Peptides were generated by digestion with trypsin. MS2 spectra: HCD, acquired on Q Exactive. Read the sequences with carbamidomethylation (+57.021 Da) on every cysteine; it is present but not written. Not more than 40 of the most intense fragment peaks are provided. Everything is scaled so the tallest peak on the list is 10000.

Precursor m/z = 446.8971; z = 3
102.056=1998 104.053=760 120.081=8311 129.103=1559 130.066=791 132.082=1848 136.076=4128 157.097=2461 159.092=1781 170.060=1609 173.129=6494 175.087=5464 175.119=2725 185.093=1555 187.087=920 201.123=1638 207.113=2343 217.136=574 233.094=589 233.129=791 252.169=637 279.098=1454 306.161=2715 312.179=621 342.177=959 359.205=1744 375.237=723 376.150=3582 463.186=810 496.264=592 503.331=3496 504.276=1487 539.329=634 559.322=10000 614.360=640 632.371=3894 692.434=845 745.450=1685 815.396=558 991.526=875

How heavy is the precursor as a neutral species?
By the relation M = (m/z − 1.00728) × 3, M is 1337.669 Da.

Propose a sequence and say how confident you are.
SPYDMLESIRK (high, 99%)

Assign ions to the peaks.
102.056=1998[imm E] 104.053=760[imm M] 120.081=8311[?] 129.103=1559[y1-H2O] 130.066=791[?] 132.082=1848[?] 136.076=4128[imm Y] 157.097=2461[a2] 159.092=1781[?] 170.060=1609[?] 173.129=6494[?] 175.087=5464[?] 175.119=2725[?] 185.093=1555[b2] 187.087=920[?] 201.123=1638[?] 207.113=2343[?] 217.136=574[?] 233.094=589[?] 233.129=791[?] 252.169=637[y4++] 279.098=1454[?] 306.161=2715[?] 312.179=621[?] 342.177=959[?] 359.205=1744[?] 375.237=723[?] 376.150=3582[PYD internal] 463.186=810[b4] 496.264=592[y8++] 503.331=3496[y4] 504.276=1487[?] 539.329=634[?] 559.322=10000[?] 614.360=640[y5-H2O] 632.371=3894[y5] 692.434=845[?] 745.450=1685[y6] 815.396=558[?] 991.526=875[y8]

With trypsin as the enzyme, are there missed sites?
The chain stayed uncut after R10, which makes 1.